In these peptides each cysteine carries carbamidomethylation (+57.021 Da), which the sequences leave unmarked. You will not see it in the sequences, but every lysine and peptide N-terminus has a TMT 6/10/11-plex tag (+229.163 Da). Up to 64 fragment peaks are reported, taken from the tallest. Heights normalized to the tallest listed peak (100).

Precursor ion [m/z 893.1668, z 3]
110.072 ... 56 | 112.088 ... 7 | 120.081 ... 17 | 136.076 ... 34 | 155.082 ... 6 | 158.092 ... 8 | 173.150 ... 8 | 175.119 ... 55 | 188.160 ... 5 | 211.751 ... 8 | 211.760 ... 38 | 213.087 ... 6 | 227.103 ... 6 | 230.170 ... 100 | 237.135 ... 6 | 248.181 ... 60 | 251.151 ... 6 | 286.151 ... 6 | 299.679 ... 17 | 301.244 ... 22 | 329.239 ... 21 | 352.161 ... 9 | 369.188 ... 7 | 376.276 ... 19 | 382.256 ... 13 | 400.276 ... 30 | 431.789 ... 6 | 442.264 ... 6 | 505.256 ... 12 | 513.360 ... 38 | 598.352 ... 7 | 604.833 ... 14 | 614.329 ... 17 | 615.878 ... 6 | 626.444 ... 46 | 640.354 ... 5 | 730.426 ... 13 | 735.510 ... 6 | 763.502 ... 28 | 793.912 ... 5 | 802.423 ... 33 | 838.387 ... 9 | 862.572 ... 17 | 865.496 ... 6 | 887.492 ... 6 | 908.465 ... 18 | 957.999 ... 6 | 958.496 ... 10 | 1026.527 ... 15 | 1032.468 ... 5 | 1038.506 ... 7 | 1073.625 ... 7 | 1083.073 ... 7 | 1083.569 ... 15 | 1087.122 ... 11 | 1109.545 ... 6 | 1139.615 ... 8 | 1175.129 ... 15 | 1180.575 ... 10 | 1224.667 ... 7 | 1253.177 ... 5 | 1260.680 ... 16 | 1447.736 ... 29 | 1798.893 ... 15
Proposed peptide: VALLHVPDRPGIAASLFGEMAQR
Reliability: 99%
Other contenders: none found
Modifications: only the fixed ones | Chemical formula: C117[13C]4H198N33[15N]O32S | Calculated monoisotopic mass: 2676.4737 Da | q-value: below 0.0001
What each peak is:
110.072  immonium H
112.088  immonium R-NH3
120.081  immonium F
155.082  internal PG
158.092  y1-NH3
175.119  y1
213.087  internal PD
230.170  tag ion
237.135  internal HV
251.151  internal LH
286.151  y2-NH3
301.244  a1
329.239  b1
369.188  internal PDR
382.256  b5²⁺
400.276  b2
431.789  b6²⁺
505.256  y4
513.360  b3
615.878  b9²⁺
626.444  b4
735.510  a5
763.502  b5
793.912  y15-NH3²⁺
802.423  y15²⁺
838.387  y7
862.572  b6
887.492  prec-NH3³⁺
908.465  y17²⁺
957.999  y18²⁺
958.496  y18²⁺+i
1026.527  y19²⁺
1038.506  y9
1083.073  y20²⁺
1083.569  y20²⁺+i
1087.122  b19²⁺
1109.545  y10
1139.615  y21²⁺
1175.129  y22²⁺
1180.575  y11
1447.736  y14
1798.893  y17-NH3

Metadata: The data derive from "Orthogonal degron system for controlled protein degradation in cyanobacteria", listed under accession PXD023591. The material is from Synechococcus elongatus PCC 7942 = FACHB-805. Experimental condition: strain: PCC 7942; method: TMT labelling, nanoLC-MS/MS Q Exactive HF-X, HCD DDA; mixed conditions: uninduced, 2 h induced, 4 h induced degron system (3 replicates each). The digesting enzyme was trypsin.